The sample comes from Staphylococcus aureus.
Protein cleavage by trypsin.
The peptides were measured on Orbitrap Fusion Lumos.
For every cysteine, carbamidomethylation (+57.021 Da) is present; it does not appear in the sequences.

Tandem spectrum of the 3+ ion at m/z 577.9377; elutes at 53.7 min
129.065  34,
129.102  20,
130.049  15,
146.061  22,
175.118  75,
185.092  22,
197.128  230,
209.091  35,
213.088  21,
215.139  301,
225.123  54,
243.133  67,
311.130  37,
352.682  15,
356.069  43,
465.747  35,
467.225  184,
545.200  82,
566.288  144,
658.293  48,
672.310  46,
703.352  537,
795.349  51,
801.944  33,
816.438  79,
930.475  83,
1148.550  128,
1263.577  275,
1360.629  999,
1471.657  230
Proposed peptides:
1. EIEPDW(+31.99)NIHVYER, high
Formula: C77H110N20O26; Calculated monoisotopic mass: 1730.7900 Da; Intensity explained: 85%; Protein match: Probable malate:quinone oxidoreductase 2 (mqo2, P65424); Location: 27-39; Protein's organism: Staphylococcus aureus; Observed mass: 1730.791 Da
Annotated peaks:
- 175.118: y1
- 467.225: y3
- 566.288: y4
- 703.352: y5
- 816.438: y6
- 930.475: y7
- 465.747: y7++
- 1148.550: y8
- 1263.577: y9
- 1360.629: y10
- 243.133: b2
- 672.310: y10-NH3++
- 1471.657: y11-H2O
- 225.123: b2-H2O
- 215.139: a2
- 185.092: internal-PD-CO
- 213.088: internal-PD
- 545.200: internal-PDW(+31.99)N